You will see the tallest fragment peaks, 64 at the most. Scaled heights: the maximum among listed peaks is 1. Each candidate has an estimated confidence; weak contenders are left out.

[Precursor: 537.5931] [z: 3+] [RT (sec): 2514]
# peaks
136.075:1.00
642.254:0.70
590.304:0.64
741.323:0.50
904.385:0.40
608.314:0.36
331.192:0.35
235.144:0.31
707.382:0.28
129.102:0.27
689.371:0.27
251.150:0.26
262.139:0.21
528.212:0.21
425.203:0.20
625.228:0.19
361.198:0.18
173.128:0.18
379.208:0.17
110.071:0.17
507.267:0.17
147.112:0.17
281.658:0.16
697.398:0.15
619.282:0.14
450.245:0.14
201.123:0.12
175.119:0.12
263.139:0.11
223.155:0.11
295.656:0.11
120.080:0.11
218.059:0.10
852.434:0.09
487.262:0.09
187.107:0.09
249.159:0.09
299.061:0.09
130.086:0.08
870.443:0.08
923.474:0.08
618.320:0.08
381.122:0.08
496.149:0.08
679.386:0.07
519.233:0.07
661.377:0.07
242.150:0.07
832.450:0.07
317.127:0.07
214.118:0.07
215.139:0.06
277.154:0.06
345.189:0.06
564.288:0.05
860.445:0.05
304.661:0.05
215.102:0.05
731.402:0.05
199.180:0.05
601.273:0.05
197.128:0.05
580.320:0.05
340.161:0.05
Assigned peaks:
147.11,y1
262.14,y2
425.20,y3
528.21,y4
642.25,y5
741.32,y6
904.39,y7
251.15,b2
379.21,b3
450.25,b4
507.27,b5
608.31,b6
304.66,b6++
707.38,b7
870.44,b8
129.10,y1-H2O
130.09,y1-NH3
625.23,y5-NH3
361.20,b3-H2O
590.30,b6-H2O
295.66,b6-H2O++
689.37,b7-H2O
345.19,b7-H2O++
852.43,b8-H2O
223.16,a2
580.32,a6
679.39,a7
173.13,int(TV-CO)
201.12,int(TV)
214.12,int(VN)
218.06,int(NC)
235.14,int(VY-CO)
242.15,int(LQ)
263.14,int(VY)
317.13,int(VNC)
381.12,int(NCY)
496.15,int(NCYD)
110.07,imm H
136.08,imm Y
Assignment: HLQAGTVYVNCYDK
Probability correct: 0.99
Formula: C71H107N19O22S | Calculated monoisotopic mass: 1609.7559 Da | Precursor error: +1.0 ppm | Bonds covered: 12 of 13 | Stretches of unproven order: H1-L2

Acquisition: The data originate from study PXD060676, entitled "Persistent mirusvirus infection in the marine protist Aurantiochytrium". Recorded for this sample: organism: Aurantiochytrium limacinum; strain: ATCC MYA-1381. Digest: trypsin. For these measurements the instrument was Orbitrap Fusion Lumos and fragmentation was done by HCD.